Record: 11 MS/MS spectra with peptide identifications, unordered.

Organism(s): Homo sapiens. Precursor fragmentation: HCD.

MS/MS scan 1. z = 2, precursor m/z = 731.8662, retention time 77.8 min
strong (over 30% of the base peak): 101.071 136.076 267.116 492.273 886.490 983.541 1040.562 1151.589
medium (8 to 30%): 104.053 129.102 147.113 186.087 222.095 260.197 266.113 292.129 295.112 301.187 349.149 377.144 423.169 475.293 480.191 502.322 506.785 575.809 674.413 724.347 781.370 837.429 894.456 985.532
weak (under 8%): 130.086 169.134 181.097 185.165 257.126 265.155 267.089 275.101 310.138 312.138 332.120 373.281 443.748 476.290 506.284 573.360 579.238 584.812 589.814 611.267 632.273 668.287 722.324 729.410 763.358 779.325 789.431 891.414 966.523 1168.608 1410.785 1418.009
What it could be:
1. MYQGPPDTAEIIK - 99%
Protein match: Alpha-ketoglutarate dehydrogenase component 4 (KGD4, P82909)
Order taken from the database: M1-Y2
What each peak is: y1 +K 147.113, y2 +I 260.197, y3 +I 373.281, y4 +E 502.322, y5 +A 573.360, y6 +T 674.413, y7 +D 789.431, y8 +P 886.490, y8++ 443.748, y9 +P 983.541, y9++ 492.273, y10 +G 1040.562, y11 +Q 1168.608, y11++ 584.812, b2 +MY 295.112, b3 +Q 423.169, b4 +G 480.191, y1-H2O 129.102, y1-NH3 130.086, y9-NH3 966.523, y11-NH3 1151.589, y11-H2O++ 575.809, a2 267.116, internal QG 186.087, internal YQ 292.129, internal PPD 310.138, internal YQG 349.149, internal PPDTAE 611.267, imm Q 101.071, imm M 104.053, imm Y 136.076

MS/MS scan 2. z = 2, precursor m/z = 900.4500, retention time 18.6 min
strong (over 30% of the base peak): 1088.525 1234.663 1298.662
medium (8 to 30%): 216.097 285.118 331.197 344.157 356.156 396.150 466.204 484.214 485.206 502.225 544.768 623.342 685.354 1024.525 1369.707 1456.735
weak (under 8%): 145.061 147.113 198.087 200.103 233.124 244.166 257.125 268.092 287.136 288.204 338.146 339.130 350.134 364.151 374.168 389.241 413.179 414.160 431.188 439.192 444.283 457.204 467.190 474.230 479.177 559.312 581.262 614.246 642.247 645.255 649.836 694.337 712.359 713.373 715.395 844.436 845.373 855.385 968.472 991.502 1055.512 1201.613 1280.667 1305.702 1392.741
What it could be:
1. SGAQSAPLPM(+15.99)EGVDISPK - 99%
Protein match: Peptidyl-prolyl cis-trans isomerase FKBP4 (FKBP4, Q02790)
Order taken from the database: S1-G2, P9-M10, G12-V13
What each peak is: y1 +K 147.113, y2 +P 244.166, y3 +S 331.197, y4 +I 444.283, y5 +D 559.312, y7 +GV 715.395, y8 +E 844.436, y10 +PM(+15.99) 1088.525, y10++ 544.768, y11 +L 1201.613, y12 +P 1298.662, y12++ 649.836, y13 +A 1369.707, y13++ 685.354, y14 +S 1456.735, b2 +SG 145.061, b3 +A 216.097, b4 +Q 344.157, b5 +S 431.188, b6 +A 502.225, b8 +PL 712.359, y10-CH4SO 1024.525, y12-CH4SO 1234.663, y12-H2O 1280.667, y13-CH4SO 1305.702, y14-CH4SO 1392.741, b3-H2O 198.087, b5-H2O 413.179, b5-NH3 414.160, b6-H2O 484.214, b6-NH3 485.206, b7-H2O 581.262, a6 474.230, internal AQ 200.103, internal GAQ 257.125, internal AQS 287.136, internal PM(+15.99)EGVD 645.255

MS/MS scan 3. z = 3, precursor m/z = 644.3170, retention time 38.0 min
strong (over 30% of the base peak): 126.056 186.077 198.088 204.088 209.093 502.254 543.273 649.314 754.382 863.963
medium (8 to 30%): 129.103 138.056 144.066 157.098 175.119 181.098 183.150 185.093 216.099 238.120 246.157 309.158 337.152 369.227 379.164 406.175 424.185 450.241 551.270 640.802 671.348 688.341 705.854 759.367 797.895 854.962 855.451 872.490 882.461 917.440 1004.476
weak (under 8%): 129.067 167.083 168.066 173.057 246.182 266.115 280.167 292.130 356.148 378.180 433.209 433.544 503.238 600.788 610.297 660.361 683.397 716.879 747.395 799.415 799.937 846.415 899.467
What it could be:
1. (-17.03)-QPGASPLPDGESEASRPPR - 99%
Protein match: Brevican core protein (BCAN, Q96GW7)
Order taken from the database: Q1-P2, G10-E11, S12-E13, A14-R16
What each peak is: y1 +R 175.119, y3 +PP 369.227, y6 +ASR 683.397, y8 +SE 899.467, y8++ 450.241, y10++ +GE 543.273, y11++ +D 600.788, y12++ +P 649.314, y13++ +L 705.854, y14++ +P 754.382, y15++ +S 797.895, b2 +(-17.03)-QP 209.093, b3 +G 266.115, b4 +A 337.152, b5 +S 424.185, y12-NH3++ 640.802, b5-H2O 406.175, a2 181.098, a3 238.120, a4 309.158, internal GA 129.067, internal SP-CO 157.098, internal SP-H2O 167.083, internal DG 173.057, internal SP 185.093, internal GAS-H2O 198.088, internal GAS 216.099

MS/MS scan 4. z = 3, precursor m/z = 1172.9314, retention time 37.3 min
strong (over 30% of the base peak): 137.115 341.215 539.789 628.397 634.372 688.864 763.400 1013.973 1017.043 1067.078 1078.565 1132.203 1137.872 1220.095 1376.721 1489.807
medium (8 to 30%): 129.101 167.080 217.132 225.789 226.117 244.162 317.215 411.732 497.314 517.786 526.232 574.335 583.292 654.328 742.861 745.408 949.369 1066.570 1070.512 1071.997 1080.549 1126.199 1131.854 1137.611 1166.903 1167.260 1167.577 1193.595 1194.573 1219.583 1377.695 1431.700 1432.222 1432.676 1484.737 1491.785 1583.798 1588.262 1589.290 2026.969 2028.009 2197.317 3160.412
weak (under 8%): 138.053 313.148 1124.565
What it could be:
1. KPGYHAPVALLNDIPQSTEQYDPFAEHRPPK picked at isotope +1 - 90%
Protein match: Splicing factor 3B subunit 1 (SF3B1, O75533)
Order taken from the database: K1-H5, P7-L10, N12-D13, P15-E19, P23-E26, P30-K31
What each peak is: y2 +PK 244.162, y3 +P 341.215, y4 +R 497.314, y5 +H 634.372, y9 1078.565, y9++ 539.789, y10 +D 1193.595, y12 +QY 1484.737, y12++ 742.861, y17 2026.969, y17++ 1013.973, y18++ +I 1070.512, y25++ 1431.700, b5 583.292, b6 +A 654.328, b10++ 517.786, b11++ +L 574.335, b13 +ND 1376.721, b13++ 688.864, b14 +I 1489.807, b14++ 745.408, b20++ 1080.549, b22++ +YD 1219.583, b28++ 1588.262, y1-H2O 129.101, b26-H2O++ 1432.676, precursor-NH3+++ 1166.903, internal PQ 226.117, internal PQS 313.148, b22++ isotope 1220.095

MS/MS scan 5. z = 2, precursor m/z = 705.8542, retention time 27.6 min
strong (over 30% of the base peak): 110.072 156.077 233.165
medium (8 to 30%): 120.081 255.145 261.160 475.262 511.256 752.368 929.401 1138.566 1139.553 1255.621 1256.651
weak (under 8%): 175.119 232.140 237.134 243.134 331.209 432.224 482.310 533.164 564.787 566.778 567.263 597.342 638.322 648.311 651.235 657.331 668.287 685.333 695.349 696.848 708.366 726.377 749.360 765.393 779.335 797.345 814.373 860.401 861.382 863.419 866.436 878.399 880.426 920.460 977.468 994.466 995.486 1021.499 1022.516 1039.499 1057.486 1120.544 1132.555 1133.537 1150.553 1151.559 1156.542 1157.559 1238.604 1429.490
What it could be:
1. FLETGHEDKVVH - 99%
Protein match: Starch-binding domain-containing protein 1 (STBD1, O95210)
Order taken from the database: F1-L2
What each peak is: y1 +H 156.077, y2 +V 255.145, y4 +KV 482.310, y5 +D 597.342, y6 +E 726.377, y7++ +H 432.224, y8 +G 920.460, y9 +T 1021.499, y9++ 511.256, y10 +E 1150.553, b2 +FL 261.160, b6 685.333, b7 +E 814.373, b8 +D 929.401, b9 +K 1057.486, b11 +VV 1255.621, y2-H2O 237.134, y6-H2O 708.366, y10-NH3 1133.537, y10-H2O++ 566.778, y10-NH3++ 567.263, b9-H2O 1039.499, b10-H2O 1138.566, b10-NH3 1139.553, b11-NH3 1238.604, a2 233.165, a6 657.331, precursor-H2O++ 696.848, internal LE 243.134, imm H 110.072, imm F 120.081, y10 isotope 1151.559

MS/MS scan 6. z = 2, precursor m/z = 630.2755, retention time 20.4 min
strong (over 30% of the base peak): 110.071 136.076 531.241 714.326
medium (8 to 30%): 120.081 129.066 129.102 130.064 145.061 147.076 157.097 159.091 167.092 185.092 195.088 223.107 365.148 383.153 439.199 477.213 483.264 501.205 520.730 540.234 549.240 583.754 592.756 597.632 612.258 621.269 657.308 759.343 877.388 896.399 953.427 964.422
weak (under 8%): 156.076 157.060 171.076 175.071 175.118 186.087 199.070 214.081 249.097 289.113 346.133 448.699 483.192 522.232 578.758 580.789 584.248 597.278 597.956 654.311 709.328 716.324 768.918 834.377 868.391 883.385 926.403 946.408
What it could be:
1. (-17.03)-QSPSYGRHGSGSG - 99%
Protein match: Hornerin (HRNR, Q86YZ3)
Order taken from the database: Q1-S2
What each peak is: y6 501.205, y7 +R 657.308, y8 +G 714.326, y9 +Y 877.388, y9++ 439.199, y10 +S 964.422, y11++ +P 531.241, b2 +(-17.03)-QS 199.070, b4 +PS 383.153, b7 +YGR 759.343, b8 +H 896.399, b8++ 448.699, b9 +G 953.427, b9++ 477.213, b10++ +S 520.730, b11++ +G 549.240, b12++ +S 592.756, y2-H2O 145.061, y4-H2O 289.113, y5-H2O 346.133, y6-H2O 483.192, y10-H2O 946.408, y11-H2O++ 522.232, b4-H2O 365.148, b11-H2O++ 540.234, b12-H2O++ 583.754, b12-NH3++ 584.248, a2 171.076, precursor-H2O++ 621.269, internal SP-CO 157.097, internal HG-CO 167.092, internal SP 185.092, internal HG 195.088, imm H 110.071, imm Y 136.076

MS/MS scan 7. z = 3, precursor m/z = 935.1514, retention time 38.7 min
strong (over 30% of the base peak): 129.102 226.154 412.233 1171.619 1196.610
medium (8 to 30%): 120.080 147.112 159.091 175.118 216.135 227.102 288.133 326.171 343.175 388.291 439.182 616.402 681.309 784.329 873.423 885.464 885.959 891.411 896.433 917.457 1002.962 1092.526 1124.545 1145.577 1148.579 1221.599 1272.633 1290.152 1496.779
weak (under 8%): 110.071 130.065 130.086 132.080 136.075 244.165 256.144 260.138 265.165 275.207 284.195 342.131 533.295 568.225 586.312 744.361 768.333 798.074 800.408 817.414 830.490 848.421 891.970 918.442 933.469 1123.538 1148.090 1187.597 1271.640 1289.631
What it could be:
1. PKWPPEDEISKPEVPEDVDLDLKK - 90%
Protein match: LIM domain and actin-binding protein 1 (LIMA1, Q9UHB6)
Order taken from the database: P1-K2, P5-I9, S10-K11, P12-V14, P15-D17, V18-D19, L20-D21
What each peak is: y1 +K 147.112, y2 +K 275.207, y3 +L 388.291, y5 +LD 616.402, y7 +VD 830.490, y10 +PED 1171.619, y10++ 586.312, y13 +PEV 1496.779, y20++ 1148.090, y21++ +P 1196.610, y21+++ 798.074, b2 +PK 226.154, b3 +W 412.233, b9 1092.526, y1-H2O 129.102, y1-NH3 130.086, y21-H2O++ 1187.597, internal SK 216.135, internal PE 227.102, internal PEV 326.171, internal PED 342.131, internal PPED 439.182, internal PPEDE 568.225, internal PPEDEI 681.309, imm W 159.091

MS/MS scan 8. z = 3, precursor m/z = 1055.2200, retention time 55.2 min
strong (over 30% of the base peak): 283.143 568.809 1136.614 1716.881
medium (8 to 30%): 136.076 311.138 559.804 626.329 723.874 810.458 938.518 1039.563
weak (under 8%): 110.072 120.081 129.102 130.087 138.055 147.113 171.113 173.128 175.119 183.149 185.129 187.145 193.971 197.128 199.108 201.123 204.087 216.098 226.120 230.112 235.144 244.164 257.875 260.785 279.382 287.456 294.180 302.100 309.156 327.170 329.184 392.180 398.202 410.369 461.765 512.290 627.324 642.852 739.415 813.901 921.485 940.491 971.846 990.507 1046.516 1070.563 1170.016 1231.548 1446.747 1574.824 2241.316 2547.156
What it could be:
1. (+43.01)-FLSFWRGNLANVIRYFPTQALNFAFK - 90%
Protein match: ADP/ATP translocase 1 (SLC25A4, P12235)
Order taken from the database: F1-R14, Y15-F16, F23-A24
What each peak is: y1 +K 147.113, y2 +F 294.180, y4 +FA 512.290, y5 +N 626.329, y6 +L 739.415, y7 +A 810.458, y8 +Q 938.518, y9 +T 1039.563, y10 +P 1136.614, y10++ 568.809, y12 +YF 1446.747, y12++ 723.874, y1-H2O 129.102, y1-NH3 130.087, y8-NH3 921.485, y10-H2O++ 559.804, internal PT-CO 171.113, internal LS-CO 173.128, internal LA 185.129, internal PT 199.108, internal LS 201.123, internal YF-CO 283.143, internal PTQ-H2O 309.156, internal YF 311.138, internal PTQ 327.170, internal PTQA 398.202, imm F 120.081, imm Y 136.076

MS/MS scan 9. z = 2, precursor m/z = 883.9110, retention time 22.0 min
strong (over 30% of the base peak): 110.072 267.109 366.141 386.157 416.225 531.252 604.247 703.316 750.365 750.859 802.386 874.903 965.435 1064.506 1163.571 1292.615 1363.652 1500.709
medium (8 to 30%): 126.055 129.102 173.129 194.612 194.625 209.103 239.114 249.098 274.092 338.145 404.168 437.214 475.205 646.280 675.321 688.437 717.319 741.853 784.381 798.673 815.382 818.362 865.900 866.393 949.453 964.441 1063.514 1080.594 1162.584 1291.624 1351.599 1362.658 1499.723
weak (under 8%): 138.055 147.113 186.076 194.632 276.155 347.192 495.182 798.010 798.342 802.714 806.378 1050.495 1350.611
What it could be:
1. HEHAEVVFTAN(+0.98)DSGPR - 99%
Protein match: Transthyretin (TTR, P02766)
Order taken from the database: S13-R16
What each peak is: y4 416.225, y5 +D 531.252, y6 +N(+0.98) 646.280, y7 +A 717.319, y8 +T 818.362, y9 +F 965.435, y10 +V 1064.506, y11 +V 1163.571, y12 +E 1292.615, y13 +A 1363.652, y14 +H 1500.709, y14++ 750.859, y15++ +E 815.382, b2 +HE 267.109, b3 +H 404.168, b4 +A 475.205, b5 +E 604.247, b6 +V 703.316, b7 +V 802.386, b8 +F 949.453, b9 +T 1050.495, b12 +AN(+0.98)D 1351.599, y14-H2O++ 741.853, y15-H2O++ 806.378, b2-H2O 249.098, b3-H2O 386.157, b7-H2O 784.381, a2 239.114, a6 675.321, precursor-H2O++ 874.903, internal HA 209.103, internal EHA 338.145, internal HAEV 437.214, imm H 110.072

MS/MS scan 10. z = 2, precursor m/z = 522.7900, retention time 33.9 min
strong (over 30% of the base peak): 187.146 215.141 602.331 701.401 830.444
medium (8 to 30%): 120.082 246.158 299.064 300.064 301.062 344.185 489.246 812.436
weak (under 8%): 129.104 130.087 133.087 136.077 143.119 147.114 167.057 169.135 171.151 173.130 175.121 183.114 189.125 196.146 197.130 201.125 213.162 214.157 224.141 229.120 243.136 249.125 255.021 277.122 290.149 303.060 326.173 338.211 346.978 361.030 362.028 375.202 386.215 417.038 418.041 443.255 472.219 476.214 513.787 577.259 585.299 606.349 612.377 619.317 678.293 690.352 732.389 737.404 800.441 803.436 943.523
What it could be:
1. TLEVLNEAR - 99%
Protein match: Protein-glutamine gamma-glutamyltransferase E (TGM3, Q08188)
Order taken from the database: none
What each peak is: y1 +R 175.121, y2 +A 246.158, y3 +E 375.202, y4 +N 489.246, y5 +L 602.331, y6 +V 701.401, y7 +E 830.444, y8 +L 943.523, b2 +TL 215.141, b3 +E 344.185, b4 +V 443.255, y4-NH3 472.219, y5-NH3 585.299, y7-H2O 812.436, b2-H2O 197.130, b3-H2O 326.173, a2 187.146, precursor-H2O++ 513.787, internal EV-CO 201.125, internal VL 213.162, internal EV 229.120, internal LE 243.136

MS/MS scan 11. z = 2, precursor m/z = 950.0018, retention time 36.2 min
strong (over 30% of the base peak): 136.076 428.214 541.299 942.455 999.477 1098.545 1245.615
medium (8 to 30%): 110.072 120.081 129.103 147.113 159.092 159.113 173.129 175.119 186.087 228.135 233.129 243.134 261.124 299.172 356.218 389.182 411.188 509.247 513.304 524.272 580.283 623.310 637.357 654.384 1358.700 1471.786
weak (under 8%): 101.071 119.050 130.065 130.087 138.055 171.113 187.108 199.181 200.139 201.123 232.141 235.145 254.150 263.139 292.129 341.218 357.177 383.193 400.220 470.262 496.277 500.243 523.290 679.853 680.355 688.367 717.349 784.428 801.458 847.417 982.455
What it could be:
1. ANLELIFVGPQHAGNYR - 99%
Protein match: Alpha-1B-glycoprotein (A1BG, P04217)
Order taken from the database: A1-N2, P10-Q11, G14-Y16
What each peak is: y1 +R 175.119, y4 +GNY 509.247, y5 +A 580.283, y6 +H 717.349, y8 +PQ 942.455, y9 +G 999.477, y9++ 500.243, y10 +V 1098.545, y11 +F 1245.615, y11++ 623.310, y12 +I 1358.700, y12++ 679.853, y13 +L 1471.786, b2 +AN 186.087, b3 +L 299.172, b4 +E 428.214, b5 +L 541.299, b6 +I 654.384, b7 +F 801.458, y9-NH3 982.455, b4-NH3 411.188, b5-H2O 523.290, b5-NH3 524.272, b6-NH3 637.357, b7-NH3 784.428, a4 400.220, a5 513.304, internal NL-CO 200.139, internal NL 228.135, internal LE 243.134, internal VGP 254.150, internal LEL 356.218, internal NLE 357.177, internal NLEL 470.262, imm Q 101.071, imm H 110.072, imm F 120.081, imm Y 136.076, y12++ isotope 680.355